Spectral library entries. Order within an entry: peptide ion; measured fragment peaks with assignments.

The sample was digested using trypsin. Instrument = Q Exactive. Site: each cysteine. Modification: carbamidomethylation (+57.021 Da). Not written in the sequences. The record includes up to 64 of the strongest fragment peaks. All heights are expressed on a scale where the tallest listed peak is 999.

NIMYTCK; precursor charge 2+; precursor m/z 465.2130
110.07	33	?
110.14	13	?
119.08	48	?
119.08	17	?
129.10	107	y1-H2O
130.09	46	y1-NH3
133.04	79	imm C(cam)
136.08	39	imm Y
140.17	15	?
141.10	125	?
147.11	59	y1
155.11	17	?
155.12	205	?
169.13	27	?
175.12	23	?
179.05	23	?
183.11	16	?
183.11	182	?
191.67	16	?
196.57	16	?
199.11	17	?
200.14	999	a2
217.14	25	?
226.15	17	?
227.05	24	?
228.13	145	b2
234.09	37	int. TC-CO
237.12	27	?
244.16	14	?
249.81	17	?
255.12	20	?
262.09	109	int. TC
267.12	105	int. MY-CO
272.11	18	?
289.13	52	y2-H2O
290.12	45	y2-NH3
295.11	89	int. MY
297.13	19	?
307.14	387	y2
325.12	48	?
359.17	27	b3
378.15	56	int. MYT-H2O
390.18	33	y3-H2O
396.16	54	int. MYT
407.14	24	?
408.19	309	y3
413.18	35	?
418.18	47	?
448.19	30	?
511.18	15	?
538.18	19	?
553.24	59	y4-H2O
571.25	198	y4
684.28	37	y5-H2O
702.29	313	y5
815.38	23	y6
825.36	52	?
Estimated confidence: confident